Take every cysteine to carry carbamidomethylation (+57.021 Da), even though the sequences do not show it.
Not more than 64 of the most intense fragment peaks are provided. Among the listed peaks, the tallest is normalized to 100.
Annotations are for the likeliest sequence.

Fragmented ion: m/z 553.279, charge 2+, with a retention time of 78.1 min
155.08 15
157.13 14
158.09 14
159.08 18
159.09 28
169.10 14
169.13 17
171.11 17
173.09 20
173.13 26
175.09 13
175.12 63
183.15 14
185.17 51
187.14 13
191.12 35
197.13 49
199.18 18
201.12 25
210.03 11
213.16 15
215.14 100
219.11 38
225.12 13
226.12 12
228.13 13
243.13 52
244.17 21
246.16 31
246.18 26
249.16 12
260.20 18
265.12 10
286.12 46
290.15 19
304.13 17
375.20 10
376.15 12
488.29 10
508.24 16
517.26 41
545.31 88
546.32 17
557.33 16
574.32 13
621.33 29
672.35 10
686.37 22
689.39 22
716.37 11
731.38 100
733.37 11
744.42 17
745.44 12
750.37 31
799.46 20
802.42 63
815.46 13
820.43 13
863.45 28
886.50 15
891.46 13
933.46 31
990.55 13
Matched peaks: y1 at 175.12, y2 at 246.16, y4 at 488.29, y5 at 545.31, y6 at 731.38, y7 at 802.42, y8 at 933.46, b2 at 173.09, b3 at 304.13, y1-NH3 at 158.09, b2-H2O at 155.08, b3-H2O at 286.12, immonium W at 159.09
Top candidate: ATMAWGLEAR
How sure: 0.99
Close rivals: none found
Explained intensity: 33%
Precursor neutral mass: 1104.543 Da
Residues the ladder does not order: A1-T2, L7-E8

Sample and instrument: Proteins were digested with trypsin. MS used: Q Exactive.